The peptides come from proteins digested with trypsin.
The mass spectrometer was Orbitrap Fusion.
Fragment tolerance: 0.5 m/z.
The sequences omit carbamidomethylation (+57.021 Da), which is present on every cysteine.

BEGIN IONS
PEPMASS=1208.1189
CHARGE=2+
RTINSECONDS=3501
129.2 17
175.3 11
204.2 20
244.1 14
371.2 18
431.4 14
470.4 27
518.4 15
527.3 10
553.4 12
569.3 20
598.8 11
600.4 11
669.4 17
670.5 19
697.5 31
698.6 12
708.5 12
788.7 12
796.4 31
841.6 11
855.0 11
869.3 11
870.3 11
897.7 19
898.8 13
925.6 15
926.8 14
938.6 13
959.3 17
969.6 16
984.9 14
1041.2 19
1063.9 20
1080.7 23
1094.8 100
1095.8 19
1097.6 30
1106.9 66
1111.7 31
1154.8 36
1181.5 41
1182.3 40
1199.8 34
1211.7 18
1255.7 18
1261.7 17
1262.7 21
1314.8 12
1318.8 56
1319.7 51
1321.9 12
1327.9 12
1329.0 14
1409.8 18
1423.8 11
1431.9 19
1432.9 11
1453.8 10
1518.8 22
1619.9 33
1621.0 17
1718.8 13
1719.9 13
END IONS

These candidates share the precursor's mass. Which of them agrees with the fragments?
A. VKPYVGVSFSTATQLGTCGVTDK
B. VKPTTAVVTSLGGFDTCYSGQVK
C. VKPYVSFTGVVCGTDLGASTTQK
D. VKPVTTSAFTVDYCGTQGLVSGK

Which one? B, VKPTTAVVTSLGGFDTCYSGQVK.

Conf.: 0.99
Peak identities:
431.4: y4
518.4: y5
841.6: y7
1261.7: y11
1318.8: y12
1431.9: y13
1518.8: y14
1619.9: y15
1718.8: y16
1094.8: y21++
527.3: b5
697.5: b7
796.4: b8
897.7: b9
984.9: b10
1097.6: b11
1154.8: b12
1211.7: b13
129.2: y1-H2O
1080.7: b11-NH3
669.4: a7
698.6: b7 M+1
898.8: b9 M+1
1319.7: y12 M+1
1432.9: y13 M+1
1621.0: y15 M+1
1719.9: y16 M+1